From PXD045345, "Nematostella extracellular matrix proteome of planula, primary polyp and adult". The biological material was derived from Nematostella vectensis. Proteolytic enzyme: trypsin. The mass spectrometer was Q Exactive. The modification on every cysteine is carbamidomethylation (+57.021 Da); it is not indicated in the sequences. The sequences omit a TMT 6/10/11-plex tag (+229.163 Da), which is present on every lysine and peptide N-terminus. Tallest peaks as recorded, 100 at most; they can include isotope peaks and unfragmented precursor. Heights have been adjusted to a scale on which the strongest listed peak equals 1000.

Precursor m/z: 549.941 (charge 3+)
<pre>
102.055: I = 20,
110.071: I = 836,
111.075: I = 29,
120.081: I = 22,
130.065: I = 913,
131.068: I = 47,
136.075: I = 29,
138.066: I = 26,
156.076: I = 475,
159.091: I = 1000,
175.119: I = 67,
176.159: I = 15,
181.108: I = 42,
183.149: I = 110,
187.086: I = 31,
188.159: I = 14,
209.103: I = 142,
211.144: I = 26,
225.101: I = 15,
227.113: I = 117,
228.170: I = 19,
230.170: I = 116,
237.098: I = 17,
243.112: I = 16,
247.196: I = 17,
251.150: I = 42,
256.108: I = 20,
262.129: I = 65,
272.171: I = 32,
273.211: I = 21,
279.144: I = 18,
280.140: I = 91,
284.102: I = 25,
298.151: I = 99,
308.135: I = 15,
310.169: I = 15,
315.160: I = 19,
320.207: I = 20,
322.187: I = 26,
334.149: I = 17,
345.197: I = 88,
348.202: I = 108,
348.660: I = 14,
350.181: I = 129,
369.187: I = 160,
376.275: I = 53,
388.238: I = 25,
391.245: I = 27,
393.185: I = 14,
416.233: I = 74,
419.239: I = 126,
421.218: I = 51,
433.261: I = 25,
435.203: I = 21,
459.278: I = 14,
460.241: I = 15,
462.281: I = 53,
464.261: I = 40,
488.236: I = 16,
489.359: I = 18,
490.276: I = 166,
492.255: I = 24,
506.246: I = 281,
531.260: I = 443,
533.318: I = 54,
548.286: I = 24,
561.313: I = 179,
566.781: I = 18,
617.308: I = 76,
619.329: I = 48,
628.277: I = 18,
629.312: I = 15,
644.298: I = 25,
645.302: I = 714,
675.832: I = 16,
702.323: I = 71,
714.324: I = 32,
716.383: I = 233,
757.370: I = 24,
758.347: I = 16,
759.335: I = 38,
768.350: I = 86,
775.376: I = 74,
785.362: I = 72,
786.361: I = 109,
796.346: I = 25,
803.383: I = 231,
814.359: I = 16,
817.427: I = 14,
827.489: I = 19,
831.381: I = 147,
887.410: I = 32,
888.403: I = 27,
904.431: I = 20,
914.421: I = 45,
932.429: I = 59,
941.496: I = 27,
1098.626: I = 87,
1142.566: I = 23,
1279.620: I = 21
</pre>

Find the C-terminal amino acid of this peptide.
Histidine, symbol H.

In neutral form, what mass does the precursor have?
Using (m/z − 1.00728) × 3, the mass is 1646.801 Da.

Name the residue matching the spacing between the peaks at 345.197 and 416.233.
Gap of 71.036 observed, consistent with residue mass 71.037 for alanine (A).

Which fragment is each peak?
156.08 → y1
227.11 → y2
298.15 → y3
369.19 → y4
506.25 → y5
619.33 → y6
310.17 → y6^2
716.38 → y7
817.43 → y8
345.20 → b1
416.23 → b2
531.26 → b3
645.30 → b4
831.38 → b5
932.43 → b6
1142.57 → b8
1279.62 → b9
675.83 → b10^2
138.07 → y1-18
209.10 → y2-18
280.14 → y3-18
628.28 → b4-17
814.36 → b5-17
914.42 → b6-18
388.24 → a2
617.31 → a4
803.38 → a5
904.43 → a6
183.15 → int(PL-28)
211.14 → int(PL)
251.15 → int(LH)
322.19 → int(LHA)
348.20 → int(PLH)
419.24 → int(PLHA)
490.28 → int(PLHAA)
561.31 → int(PLHAAA)
110.07 → Imm-H
159.09 → Imm-W
230.17 → whole tag
111.08 → Imm-H isotope

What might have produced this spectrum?
DADNWTPLHAAAH
Est. probability: 99%